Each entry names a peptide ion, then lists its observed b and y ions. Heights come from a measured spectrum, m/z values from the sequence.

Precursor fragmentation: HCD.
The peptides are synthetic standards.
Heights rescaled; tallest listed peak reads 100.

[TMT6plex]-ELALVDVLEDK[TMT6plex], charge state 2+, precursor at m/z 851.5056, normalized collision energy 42
  359.213|100 <b1>
  376.276|79 <y1>
  472.297|67 <b2>
  491.303|24 <y2>
  543.334|98 <b3>
  620.345|18 <y3>
  656.418|54 <b4>
  733.429|15 <y4>
  755.486|20 <b5>
  832.498|17 <y5>
  870.513|51 <b6>
  947.525|13 <y6>
  969.582|12 <b7>
  1046.593|10 <y7>
  1082.666|3 <b8>
  1159.677|4 <y8>
  1211.708|2 <b9>
  1230.714|3 <y9>
  1326.735|2 <b10>
  1343.798|4 <y10>

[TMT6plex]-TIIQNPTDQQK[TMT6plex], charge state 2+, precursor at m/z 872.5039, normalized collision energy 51
  331.218|100 <b1>
  376.276|13 <y1>
  444.302|47 <b2>
  504.334|4 <y2>
  557.386|15 <b3>
  632.393|3 <y3>
  685.445|5 <b4>
  747.420|1 <y4>
  799.488|1 <b5>

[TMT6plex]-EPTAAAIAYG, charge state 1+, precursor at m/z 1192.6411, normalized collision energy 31
  239.103|1 <y2>
  359.213|66 <b1>
  456.266|5 <b2>
  557.313|15 <b3>
  628.350|36 <b4>
  699.387|62 <b5>
  770.425|100 <b6>
  834.436|4 <y9>
  883.509|59 <b7>
  954.546|45 <b8>
  1117.609|10 <b9>

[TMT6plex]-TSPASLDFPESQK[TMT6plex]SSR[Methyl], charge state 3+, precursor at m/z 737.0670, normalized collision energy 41
  189.135|36 <y1>
  276.167|8 <y2>
  331.218|57 <b1>
  360.732|3 <y4 2+>
  363.199|12 <y3>
  418.250|73 <b2>
  424.761|2 <y5 2+>
  468.277|29 <y6 2+>
  515.303|2 <b3>
  532.799|4 <y7 2+>
  581.325|46 <y8 2+>
  586.340|46 <b4>
  654.859|76 <y9 2+>
  673.372|55 <b5>
  712.373|5 <y10 2+>
  720.457|6 <y4>
  768.915|3 <y11 2+>
  786.456|12 <b6>
  812.431|4 <y12 2+>
  847.949|2 <y13 2+>
  896.476|10 <y14 2+>
  901.483|100 <b7>
  935.547|13 <y6>
  939.992|8 <y15 2+>
  1011.033|2 <b15 2+>
  1048.551|14 <b8>
  1064.590|8 <y7>
  1145.604|3 <b9>
  1161.642|40 <y8>
  1308.711|15 <y9>
  1423.738|10 <y10>
  1536.822|2 <y11>
  1623.854|4 <y12>

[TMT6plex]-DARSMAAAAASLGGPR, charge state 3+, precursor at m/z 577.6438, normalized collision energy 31
  175.119|31 <y1>
  286.671|38 <b3 2+>
  329.193|8 <y3>
  330.187|15 <b4 2+>
  345.197|77 <b1>
  386.215|31 <y4>
  395.708|15 <b5 2+>
  431.226|23 <b6 2+>
  466.745|31 <b7 2+>
  499.299|15 <y5>
  502.263|38 <b8 2+>
  537.782|38 <b9 2+>
  573.300|46 <b10 2+>
  586.331|31 <y6>
  616.816|54 <b11 2+>
  657.368|31 <y7>
  673.358|8 <b12 2+>
  693.867|100 <y15 2+>
  701.869|23 <b13 2+>
  728.405|31 <y8>
  730.380|23 <b14 2+>
  799.442|23 <y9>
  870.479|15 <y10>
  941.516|8 <y11>

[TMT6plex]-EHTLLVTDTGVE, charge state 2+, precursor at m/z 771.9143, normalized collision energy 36
  148.060|24 <y1>
  247.129|15 <y2>
  359.213|14 <b1>
  405.198|3 <y4>
  461.782|40 <b6 2+>
  496.272|19 <b2>
  512.305|15 <b7 2+>
  569.819|32 <b8 2+>
  597.319|40 <b3>
  620.343|4 <b9 2+>
  648.854|6 <b10 2+>
  710.403|81 <b4>
  823.488|100 <b5>
  922.556|56 <b6>
  1023.604|6 <b7>
  1138.631|8 <b8>
  1296.700|6 <b10>